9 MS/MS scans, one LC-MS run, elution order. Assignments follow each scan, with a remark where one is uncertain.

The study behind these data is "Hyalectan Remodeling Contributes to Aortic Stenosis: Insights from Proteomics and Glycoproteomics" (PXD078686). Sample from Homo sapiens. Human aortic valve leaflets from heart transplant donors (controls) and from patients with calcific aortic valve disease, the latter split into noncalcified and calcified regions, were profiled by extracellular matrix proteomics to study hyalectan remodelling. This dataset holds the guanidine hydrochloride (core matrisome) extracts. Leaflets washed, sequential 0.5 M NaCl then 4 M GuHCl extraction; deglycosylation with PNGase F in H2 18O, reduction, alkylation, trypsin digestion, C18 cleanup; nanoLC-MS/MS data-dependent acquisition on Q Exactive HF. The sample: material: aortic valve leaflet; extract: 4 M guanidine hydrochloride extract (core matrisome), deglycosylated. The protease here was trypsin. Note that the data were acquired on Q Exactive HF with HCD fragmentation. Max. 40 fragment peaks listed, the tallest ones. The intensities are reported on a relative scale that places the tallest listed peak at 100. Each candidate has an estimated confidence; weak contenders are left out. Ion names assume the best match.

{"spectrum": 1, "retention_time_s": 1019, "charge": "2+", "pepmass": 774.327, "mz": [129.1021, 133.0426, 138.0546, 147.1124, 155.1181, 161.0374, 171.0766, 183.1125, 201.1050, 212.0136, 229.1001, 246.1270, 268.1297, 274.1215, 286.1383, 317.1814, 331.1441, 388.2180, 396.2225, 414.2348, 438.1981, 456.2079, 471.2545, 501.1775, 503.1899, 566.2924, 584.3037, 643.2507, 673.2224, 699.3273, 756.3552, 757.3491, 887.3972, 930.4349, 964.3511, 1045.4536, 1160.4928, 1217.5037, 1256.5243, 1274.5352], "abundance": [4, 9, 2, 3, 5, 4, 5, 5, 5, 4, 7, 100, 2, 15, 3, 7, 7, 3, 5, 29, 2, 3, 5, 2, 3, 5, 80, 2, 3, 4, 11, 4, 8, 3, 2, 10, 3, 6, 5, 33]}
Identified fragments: a2 246.13, y6 584.30, y14 1274.54, y4 414.23, b2 274.12, y8 756.36, y11 1045.45, a1 133.04, y9 887.40, b3 331.14, y3 317.18, y13 1217.50, int. P(+15.99)G 171.08, y4-H2O 396.22, y14-H2O 1256.52, y5 471.25, y1-H2O 129.10, y7 699.33, b5 503.19, y1 147.11, y12 1160.49, int. P(+15.99)GPP(+15.99)G 438.20, int. P(+15.99)GP 268.13, b7-H2O 643.25, b10 964.35
Best candidate: C(+57.02)IGGDGTMGDP(+15.99)GPP(+15.99)GK (confidence 75%); another sequence or form (confidence 25%)
Precursor neutral mass: 1546.639 Da

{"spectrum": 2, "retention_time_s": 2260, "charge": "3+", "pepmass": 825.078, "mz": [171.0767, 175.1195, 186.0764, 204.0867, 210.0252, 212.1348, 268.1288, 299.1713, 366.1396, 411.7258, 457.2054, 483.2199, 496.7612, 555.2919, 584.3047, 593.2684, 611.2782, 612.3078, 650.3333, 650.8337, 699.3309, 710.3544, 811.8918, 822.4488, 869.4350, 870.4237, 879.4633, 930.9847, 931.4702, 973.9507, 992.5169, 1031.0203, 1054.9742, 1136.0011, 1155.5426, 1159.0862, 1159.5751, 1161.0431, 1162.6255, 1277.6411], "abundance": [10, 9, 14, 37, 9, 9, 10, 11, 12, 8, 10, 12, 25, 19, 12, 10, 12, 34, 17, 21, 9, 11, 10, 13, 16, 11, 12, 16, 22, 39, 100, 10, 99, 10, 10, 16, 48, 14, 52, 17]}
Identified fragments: nothing assigned
Best candidate: no peptide assigned
Precursor neutral mass: 2472.212 Da

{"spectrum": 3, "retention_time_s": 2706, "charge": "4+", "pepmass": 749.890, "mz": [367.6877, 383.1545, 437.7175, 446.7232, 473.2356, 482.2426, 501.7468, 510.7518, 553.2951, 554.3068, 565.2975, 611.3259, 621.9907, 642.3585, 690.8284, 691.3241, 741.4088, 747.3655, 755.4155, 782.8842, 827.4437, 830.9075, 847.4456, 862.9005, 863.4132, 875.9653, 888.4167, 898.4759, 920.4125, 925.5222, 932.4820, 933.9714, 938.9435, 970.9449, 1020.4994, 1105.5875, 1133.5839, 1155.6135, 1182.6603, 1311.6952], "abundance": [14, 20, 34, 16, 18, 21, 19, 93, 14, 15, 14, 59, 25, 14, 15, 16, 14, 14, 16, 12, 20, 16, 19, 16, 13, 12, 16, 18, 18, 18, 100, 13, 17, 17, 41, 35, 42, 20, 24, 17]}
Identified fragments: nothing assigned
Best candidate: no reliable match
Precursor neutral mass: 2995.531 Da

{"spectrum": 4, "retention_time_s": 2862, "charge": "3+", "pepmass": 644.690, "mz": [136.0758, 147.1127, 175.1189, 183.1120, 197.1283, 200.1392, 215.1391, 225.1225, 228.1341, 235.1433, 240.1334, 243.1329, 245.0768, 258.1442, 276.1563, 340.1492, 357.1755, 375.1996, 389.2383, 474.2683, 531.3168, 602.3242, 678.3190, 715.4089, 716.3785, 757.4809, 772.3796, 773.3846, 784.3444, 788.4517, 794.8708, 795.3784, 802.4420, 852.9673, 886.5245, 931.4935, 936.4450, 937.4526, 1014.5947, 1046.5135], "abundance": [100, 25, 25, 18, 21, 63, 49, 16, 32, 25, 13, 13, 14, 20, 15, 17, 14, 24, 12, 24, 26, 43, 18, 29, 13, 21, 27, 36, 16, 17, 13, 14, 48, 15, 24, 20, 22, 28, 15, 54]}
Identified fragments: a2 200.14, b2 228.13, y5 531.32, y1 147.11, y8 886.52, y7 757.48, y2-H2O 258.14, b3-NH3 340.15, y9 1014.59, y2 276.16, b3 357.18, y3 389.24
Best candidate: NLEKN(+0.98)STKQEILAALEK as its M+2 isotope (confidence 80%); NLEKNSTKQEILAALEK as its M+3 isotope (confidence 5%)
Precursor neutral mass: 1931.048 Da (M+2 peak)

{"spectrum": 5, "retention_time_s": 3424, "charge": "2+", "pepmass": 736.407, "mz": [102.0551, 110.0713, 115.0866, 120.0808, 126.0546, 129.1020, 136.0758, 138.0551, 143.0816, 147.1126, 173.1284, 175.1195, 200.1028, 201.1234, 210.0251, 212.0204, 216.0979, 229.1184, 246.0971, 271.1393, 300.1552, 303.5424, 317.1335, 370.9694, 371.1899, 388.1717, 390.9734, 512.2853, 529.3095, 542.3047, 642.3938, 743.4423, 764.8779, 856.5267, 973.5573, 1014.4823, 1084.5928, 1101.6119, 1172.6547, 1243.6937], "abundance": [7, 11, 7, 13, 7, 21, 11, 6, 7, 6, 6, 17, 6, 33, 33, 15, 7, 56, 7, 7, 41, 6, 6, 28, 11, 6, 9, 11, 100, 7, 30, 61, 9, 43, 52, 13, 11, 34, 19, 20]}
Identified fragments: y5 529.31, y7 743.44, b2 229.12, y8 856.53, b3 300.16, a2 201.12, y6 642.39, y1 175.12, y5-NH3 512.29, b4 371.19, immonium E 102.06, int. AAQ 271.14, int. AA-CO 115.09, int. AA 143.08, int. AQ 200.10
Best candidate: VEAAQN(+0.98)LTLPGSLR as its M+2 isotope (confidence 75%); VEAAQ(+0.98)NLTLPGSLR as its M+2 isotope (confidence 10%); VEAAQNLTLPGSLR as its M+3 isotope (confidence 5%)
Precursor neutral mass: 1470.799 Da (M+2 peak)

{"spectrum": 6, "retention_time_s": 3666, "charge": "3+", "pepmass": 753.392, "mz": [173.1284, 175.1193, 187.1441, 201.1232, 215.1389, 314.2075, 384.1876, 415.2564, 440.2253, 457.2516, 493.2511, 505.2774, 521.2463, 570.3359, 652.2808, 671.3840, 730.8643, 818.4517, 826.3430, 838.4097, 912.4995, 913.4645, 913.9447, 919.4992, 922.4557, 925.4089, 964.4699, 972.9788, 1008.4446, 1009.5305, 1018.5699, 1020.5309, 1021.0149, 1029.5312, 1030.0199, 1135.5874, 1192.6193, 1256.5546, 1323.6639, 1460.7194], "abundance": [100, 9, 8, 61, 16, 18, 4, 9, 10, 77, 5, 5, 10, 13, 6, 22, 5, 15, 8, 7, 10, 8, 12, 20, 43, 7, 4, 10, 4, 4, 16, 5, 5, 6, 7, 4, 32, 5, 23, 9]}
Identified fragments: a2 173.13, y4 457.25, b2 201.12, y6 671.38, y8 919.50, b3 314.21, int. LT 215.14, y9 1018.57, y7 818.45, y5 570.34, y4-NH3 440.23, int. PATNH 521.25, b4 415.26, y1 175.12, int. LT-CO 187.14, int. PATN 384.19
Best candidate: TVLTPATNHMGNVTFTIPANR as its M+3 isotope (confidence 70%); TVLTPATNHMGN(+0.98)VTFTIPANR as its M+2 isotope (confidence 15%); TVLTPATN(+0.98)HMGNVTFTIPANR as its M+2 isotope (confidence 15%)
Precursor neutral mass: 2257.154 Da (M+3 peak)

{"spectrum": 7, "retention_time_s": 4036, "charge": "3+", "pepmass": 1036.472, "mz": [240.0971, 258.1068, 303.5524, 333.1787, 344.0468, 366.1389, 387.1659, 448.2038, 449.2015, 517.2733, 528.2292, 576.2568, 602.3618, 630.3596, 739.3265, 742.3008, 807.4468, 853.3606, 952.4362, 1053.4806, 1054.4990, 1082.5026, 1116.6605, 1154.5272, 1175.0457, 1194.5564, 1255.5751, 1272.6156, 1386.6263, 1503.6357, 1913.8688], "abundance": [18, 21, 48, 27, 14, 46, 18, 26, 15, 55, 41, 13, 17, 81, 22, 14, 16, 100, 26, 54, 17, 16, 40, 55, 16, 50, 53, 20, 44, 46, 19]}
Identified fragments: y7 853.36, int. PPPPQI 630.36, y10 1154.53, int. PPPPQ 517.27, y9 1053.48, y11 1255.58, b10 1194.56, y12 1386.63, y3 333.18, y8 952.44, y4 448.20, y6 739.33, b2 258.11, b2-H2O 240.10, b3-H2O 387.17, b6-NH3 742.30, y5 576.26
Best candidate: EQFC(+57.02)PPPPQIPN(+0.98)AQNMTTTVNYQDGEK as its M+2 isotope (confidence 35%); EQFC(+57.02)PPPPQIPNAQN(+0.98)MTTTVNYQDGEK as its M+2 isotope (confidence 25%); EQFC(+57.02)PPPPQIPNAQNMTTTVNYQDGEK as its M+3 isotope (confidence 20%); EQFC(+57.02)PPPPQIPNAQ(+0.98)NMTTTVNYQDGEK as its M+2 isotope (confidence 5%)
Precursor neutral mass: 3106.394 Da (M+2 peak)

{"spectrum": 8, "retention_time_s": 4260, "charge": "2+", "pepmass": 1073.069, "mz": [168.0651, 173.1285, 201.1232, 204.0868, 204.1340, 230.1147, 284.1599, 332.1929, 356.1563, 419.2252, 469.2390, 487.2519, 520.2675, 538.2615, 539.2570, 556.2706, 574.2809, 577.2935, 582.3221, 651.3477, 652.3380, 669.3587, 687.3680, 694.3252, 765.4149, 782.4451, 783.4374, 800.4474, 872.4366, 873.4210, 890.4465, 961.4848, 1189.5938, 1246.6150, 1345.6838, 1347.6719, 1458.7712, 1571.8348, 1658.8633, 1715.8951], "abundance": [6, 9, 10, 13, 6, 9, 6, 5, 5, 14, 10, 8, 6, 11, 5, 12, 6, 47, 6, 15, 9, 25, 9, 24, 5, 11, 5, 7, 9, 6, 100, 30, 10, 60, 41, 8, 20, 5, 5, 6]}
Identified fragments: y6 577.29, b7-H2O 669.36, y4 419.23, b6-H2O 556.27, b8-H2O 782.45, b2 201.12, b5-H2O 469.24, b7 687.37, a2 173.13, b5 487.25, b8 800.45, b6 574.28, b3-H2O 284.16, y5 520.27, y2 204.13, y3 332.19
Best candidate: SLTQGSLIVGDLAPVN(+0.98)GTSQGK as its M+2 isotope (confidence 90%)
Cleavages seen: 10 of 21 | Precursor neutral mass: 2144.123 Da (M+2 peak)

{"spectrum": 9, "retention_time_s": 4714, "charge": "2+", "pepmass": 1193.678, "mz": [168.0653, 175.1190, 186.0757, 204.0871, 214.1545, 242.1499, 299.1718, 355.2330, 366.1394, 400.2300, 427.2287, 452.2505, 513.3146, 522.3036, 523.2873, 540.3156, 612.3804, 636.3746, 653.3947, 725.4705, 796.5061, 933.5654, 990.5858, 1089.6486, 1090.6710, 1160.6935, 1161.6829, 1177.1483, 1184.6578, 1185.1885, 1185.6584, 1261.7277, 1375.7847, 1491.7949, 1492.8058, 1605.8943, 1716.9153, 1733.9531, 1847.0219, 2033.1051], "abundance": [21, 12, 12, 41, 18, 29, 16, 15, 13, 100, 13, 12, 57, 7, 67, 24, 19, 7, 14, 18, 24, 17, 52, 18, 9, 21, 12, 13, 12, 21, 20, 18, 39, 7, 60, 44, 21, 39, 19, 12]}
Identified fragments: y4 400.23, b5-NH3 523.29, y5 513.31, y10 990.59, y14 1375.78, b2 242.15, b5 540.32, y8 796.51, y12 1160.69, y6 612.38, y7 725.47, y13 1261.73, a2 214.15, y11 1089.65, y9 933.57, int. INA 299.17, b3 355.23, b6 653.39, int. NALQ 427.23, y1 175.12, b4-NH3 452.25, b6-NH3 636.37, b5-H2O 522.30
Best candidate: QLINALQIN(+0.98)NTAVGHALVLPAGR as its M+2 isotope (confidence 75%); QLINALQINNTAVGHALVLPAGR as its M+3 isotope (confidence 5%); another sequence or form (confidence 20%)
Precursor neutral mass: 2385.341 Da (M+2 peak)